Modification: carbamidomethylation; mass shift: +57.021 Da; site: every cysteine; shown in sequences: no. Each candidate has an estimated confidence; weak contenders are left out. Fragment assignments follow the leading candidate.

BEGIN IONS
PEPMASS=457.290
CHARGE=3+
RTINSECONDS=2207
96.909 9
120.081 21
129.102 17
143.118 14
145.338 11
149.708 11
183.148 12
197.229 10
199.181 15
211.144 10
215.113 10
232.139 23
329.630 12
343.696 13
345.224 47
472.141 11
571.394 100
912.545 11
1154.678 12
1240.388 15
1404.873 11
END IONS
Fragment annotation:
120.08 Imm-F
183.15 int. PI-CO
211.14 int. PI
215.11 y2-NH3
232.14 y2
343.70 b6²⁺
345.22 y3
571.39 y5
912.55 b8
Candidate: LKAFEPILLLGR, highly likely
Modifications: none | Explained intensity: 63% | Bonds covered: 5 of 11

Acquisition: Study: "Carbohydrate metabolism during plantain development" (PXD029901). The sample derives from Musa AAB Group. Experimental condition: material: fruit pulp; extract: phenol extraction, ammonium acetate precipitation, tryptic digest. Digested with trypsin. Acquisition instrument: Q Exactive.